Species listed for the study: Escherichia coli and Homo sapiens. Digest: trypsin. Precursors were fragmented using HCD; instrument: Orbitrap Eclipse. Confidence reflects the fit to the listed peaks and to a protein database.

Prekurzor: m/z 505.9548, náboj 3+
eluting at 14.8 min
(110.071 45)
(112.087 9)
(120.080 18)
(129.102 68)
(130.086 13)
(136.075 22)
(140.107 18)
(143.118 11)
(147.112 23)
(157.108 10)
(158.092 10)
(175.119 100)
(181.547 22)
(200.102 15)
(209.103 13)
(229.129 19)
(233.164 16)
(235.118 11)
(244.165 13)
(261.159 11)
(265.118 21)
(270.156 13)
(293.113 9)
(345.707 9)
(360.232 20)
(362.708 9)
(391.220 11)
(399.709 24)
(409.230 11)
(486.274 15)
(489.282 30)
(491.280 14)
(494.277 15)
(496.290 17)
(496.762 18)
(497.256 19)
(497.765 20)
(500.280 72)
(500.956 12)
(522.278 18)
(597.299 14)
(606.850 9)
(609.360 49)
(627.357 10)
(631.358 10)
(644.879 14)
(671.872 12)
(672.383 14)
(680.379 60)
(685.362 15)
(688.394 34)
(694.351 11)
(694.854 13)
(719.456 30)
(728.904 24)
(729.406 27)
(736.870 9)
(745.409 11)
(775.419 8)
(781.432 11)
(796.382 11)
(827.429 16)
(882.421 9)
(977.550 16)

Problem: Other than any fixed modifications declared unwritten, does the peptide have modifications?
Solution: Modifications to report: none.

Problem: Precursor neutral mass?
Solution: First m/z − 1.00728, then × 3: 1514.843 Da.

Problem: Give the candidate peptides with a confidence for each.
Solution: RPERPVGPLTHTR
Estimated confidence: confident

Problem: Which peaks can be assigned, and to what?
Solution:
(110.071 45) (immonium H)
(112.087 9) (immonium R-NH3)
(120.080 18) (unassigned)
(129.102 68) (unassigned)
(130.086 13) (unassigned)
(136.075 22) (unassigned)
(140.107 18) (unassigned)
(143.118 11) (unassigned)
(147.112 23) (unassigned)
(157.108 10) (y_1-H2O)
(158.092 10) (y_1-NH3)
(175.119 100) (y_1)
(181.547 22) (unassigned)
(200.102 15) (unassigned)
(209.103 13) (unassigned)
(229.129 19) (unassigned)
(233.164 16) (unassigned)
(235.118 11) (unassigned)
(244.165 13) (unassigned)
(261.159 11) (unassigned)
(265.118 21) (unassigned)
(270.156 13) (b_4++)
(293.113 9) (unassigned)
(345.707 9) (unassigned)
(360.232 20) (unassigned)
(362.708 9) (y_6++)
(391.220 11) (y_7++)
(399.709 24) (unassigned)
(409.230 11) (unassigned)
(486.274 15) (unassigned)
(489.282 30) (y_9++)
(491.280 14) (unassigned)
(494.277 15) (unassigned)
(496.290 17) (unassigned)
(496.762 18) (unassigned)
(497.256 19) (unassigned)
(497.765 20) (unassigned)
(500.280 72) (parent-NH3+++)
(500.956 12) (unassigned)
(522.278 18) (b_4-NH3)
(597.299 14) (unassigned)
(606.850 9) (unassigned)
(609.360 49) (unassigned)
(627.357 10) (y_5)
(631.358 10) (unassigned)
(644.879 14) (unassigned)
(671.872 12) (unassigned)
(672.383 14) (unassigned)
(680.379 60) (y_12++)
(685.362 15) (unassigned)
(688.394 34) (unassigned)
(694.351 11) (unassigned)
(694.854 13) (unassigned)
(719.456 30) (unassigned)
(728.904 24) (unassigned)
(729.406 27) (unassigned)
(736.870 9) (unassigned)
(745.409 11) (unassigned)
(775.419 8) (b_7-NH3)
(781.432 11) (y_7)
(796.382 11) (unassigned)
(827.429 16) (unassigned)
(882.421 9) (unassigned)
(977.550 16) (y_9)

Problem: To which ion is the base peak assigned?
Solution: At m/z 175.119 the ion is y_1, which denotes the last residue (R), charge 1+.